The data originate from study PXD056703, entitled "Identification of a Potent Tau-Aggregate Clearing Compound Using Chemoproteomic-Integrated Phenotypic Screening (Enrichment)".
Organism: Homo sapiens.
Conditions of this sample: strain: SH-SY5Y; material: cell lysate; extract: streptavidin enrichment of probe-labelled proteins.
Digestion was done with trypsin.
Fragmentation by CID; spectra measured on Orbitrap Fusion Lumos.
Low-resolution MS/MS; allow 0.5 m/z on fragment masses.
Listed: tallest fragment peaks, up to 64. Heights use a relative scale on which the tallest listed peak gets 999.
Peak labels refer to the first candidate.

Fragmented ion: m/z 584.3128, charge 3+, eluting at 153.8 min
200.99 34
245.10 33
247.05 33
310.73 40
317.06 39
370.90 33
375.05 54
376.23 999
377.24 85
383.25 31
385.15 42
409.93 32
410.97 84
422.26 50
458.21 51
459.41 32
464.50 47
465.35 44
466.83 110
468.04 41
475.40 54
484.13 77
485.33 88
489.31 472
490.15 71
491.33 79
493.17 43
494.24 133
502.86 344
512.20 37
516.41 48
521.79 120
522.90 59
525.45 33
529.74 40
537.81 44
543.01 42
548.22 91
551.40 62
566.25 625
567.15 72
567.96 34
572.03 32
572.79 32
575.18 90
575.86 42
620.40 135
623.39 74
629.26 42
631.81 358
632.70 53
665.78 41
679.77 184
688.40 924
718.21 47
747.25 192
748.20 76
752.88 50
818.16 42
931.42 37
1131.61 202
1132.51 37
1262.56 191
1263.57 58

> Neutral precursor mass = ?
From (m/z − 1.00728) × 3 we get 1749.917 Da.

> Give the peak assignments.
376.23,y1+ +K[+229.1629]
489.31,y2+ +L
620.40,y3+ +M
310.73,y3++
410.97,y5++ +AE
502.86,y7++ +AL
317.06,b3+ +SND
747.25,b7+
931.42,b9+ +AL
1131.61,b11+ +AE
1262.56,b12+ +M
631.81,b12++
688.40,b13++ +L
494.24,y7-NH3++ or y7-H2O++
566.25,b11++ or b6-H2O+
679.77,b13-H2O++ or b13-NH3++
377.24,y1+ M+1
490.15,y2+ M+1
748.20,b7+ M+1
1132.51,b11+ M+1
1263.57,b12+ M+1

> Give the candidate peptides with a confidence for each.
SNDPVAYALAEMLK[+229.1629] (prob. 99%)

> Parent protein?
Tropomodulin-1 (TMOD1, P28289), residues 236 to 249.

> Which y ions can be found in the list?
y1, y2, y3, y5 and y7.